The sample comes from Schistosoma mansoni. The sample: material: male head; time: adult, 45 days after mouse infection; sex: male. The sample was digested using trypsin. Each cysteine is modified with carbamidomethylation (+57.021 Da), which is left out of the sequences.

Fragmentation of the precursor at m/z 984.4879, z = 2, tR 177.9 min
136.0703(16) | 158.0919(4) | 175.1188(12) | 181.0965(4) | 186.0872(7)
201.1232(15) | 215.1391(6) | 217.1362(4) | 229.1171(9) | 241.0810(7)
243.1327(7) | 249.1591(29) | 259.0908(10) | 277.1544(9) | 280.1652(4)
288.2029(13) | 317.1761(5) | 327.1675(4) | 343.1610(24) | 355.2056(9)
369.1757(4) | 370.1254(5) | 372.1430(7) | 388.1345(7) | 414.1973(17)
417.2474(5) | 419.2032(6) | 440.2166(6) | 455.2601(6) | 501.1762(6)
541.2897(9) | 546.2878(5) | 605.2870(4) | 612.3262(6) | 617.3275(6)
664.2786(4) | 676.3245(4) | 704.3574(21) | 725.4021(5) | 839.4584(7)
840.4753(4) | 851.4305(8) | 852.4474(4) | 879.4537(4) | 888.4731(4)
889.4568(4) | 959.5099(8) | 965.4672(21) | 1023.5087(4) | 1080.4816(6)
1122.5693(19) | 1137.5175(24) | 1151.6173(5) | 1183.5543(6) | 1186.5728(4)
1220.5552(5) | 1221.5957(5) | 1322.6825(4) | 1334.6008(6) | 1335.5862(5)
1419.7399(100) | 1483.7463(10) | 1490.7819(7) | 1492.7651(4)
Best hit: DLNAAPTVYAYLAWPM(+15.99)R (prob. 0.99)
Modifications: oxidation on M16 | Elemental formula: C91H134N22O25S | Theoretical neutral mass: 1966.9611 Da | Error: +0.1 ppm | Matched intensity: 44% | Bonds covered: 10 of 16 | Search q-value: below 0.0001 | Measured neutral mass: 1966.961 Da
Interpreted peaks:
158.0919  y1-NH3
175.1188  y1
201.1232  a2
229.1171  b2
343.1610  b3
414.1973  b4
419.2032  y3
541.2897  y4-CH4SO
605.2870  y4
612.3262  y5-CH4SO
676.3245  y5
888.4731  y7-CH4SO
959.5099  y8-CH4SO
1023.5087  y8
1122.5693  y9-CH4SO
1186.5728  y9
1322.6825  y11-CH4SO
1419.7399  y12-CH4SO
1483.7463  y12
1490.7819  y13-CH4SO